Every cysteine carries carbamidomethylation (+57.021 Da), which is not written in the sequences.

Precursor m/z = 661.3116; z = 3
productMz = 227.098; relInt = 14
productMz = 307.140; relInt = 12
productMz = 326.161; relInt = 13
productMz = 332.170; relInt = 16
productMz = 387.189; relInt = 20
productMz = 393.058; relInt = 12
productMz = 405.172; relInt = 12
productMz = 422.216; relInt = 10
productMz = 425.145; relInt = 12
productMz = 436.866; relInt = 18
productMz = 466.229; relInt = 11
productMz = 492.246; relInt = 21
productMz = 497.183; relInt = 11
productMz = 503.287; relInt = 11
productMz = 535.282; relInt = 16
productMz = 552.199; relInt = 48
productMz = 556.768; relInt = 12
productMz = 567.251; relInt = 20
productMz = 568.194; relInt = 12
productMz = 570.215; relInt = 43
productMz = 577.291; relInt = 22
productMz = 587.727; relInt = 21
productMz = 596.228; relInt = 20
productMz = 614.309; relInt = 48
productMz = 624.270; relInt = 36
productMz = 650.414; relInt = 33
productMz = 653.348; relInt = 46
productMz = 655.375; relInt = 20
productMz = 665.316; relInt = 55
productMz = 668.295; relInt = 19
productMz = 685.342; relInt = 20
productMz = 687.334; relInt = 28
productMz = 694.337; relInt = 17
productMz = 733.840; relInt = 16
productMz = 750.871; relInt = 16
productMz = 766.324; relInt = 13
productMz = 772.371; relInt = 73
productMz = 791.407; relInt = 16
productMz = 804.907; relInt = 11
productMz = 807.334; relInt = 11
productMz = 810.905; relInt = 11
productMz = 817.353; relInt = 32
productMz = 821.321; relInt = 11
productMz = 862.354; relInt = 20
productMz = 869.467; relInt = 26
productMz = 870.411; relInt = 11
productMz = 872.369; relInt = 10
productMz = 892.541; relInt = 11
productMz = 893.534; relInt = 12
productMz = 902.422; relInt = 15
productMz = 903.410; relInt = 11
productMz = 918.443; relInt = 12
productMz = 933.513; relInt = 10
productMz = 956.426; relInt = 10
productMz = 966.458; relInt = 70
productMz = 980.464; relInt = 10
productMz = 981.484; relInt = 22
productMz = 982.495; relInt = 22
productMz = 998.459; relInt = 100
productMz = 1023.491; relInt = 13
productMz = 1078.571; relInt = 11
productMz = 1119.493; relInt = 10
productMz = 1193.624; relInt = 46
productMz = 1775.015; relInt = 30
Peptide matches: {"EDTHSLTSLPESAGHSASR": 0.90}
Theoretical neutral mass: 1980.9137 Da; Intensity explained: 31%; Cleavages seen: 5 of 18; Residues the ladder does not order: E1-S5, L6-L9, P10-E11, G14-R19
Peaks accounted for:
552.20  b5-H2O
570.22  b5
614.31  y6
685.34  y7
766.32  b7-H2O
772.37  y8
918.44  y18-NH3++
966.46  b9-H2O
980.46  y10-H2O
998.46  y10

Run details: Derived from Mus musculus. Experimental condition: material: sperm from caudal epididymis; time: 8 weeks old; multiplexed genotypes: Tmem232 knockout and wild type. Proteolytic enzyme: trypsin. Spectra from timsTOF Pro. The software merged each recognised isotope cluster into one peak at charge 1.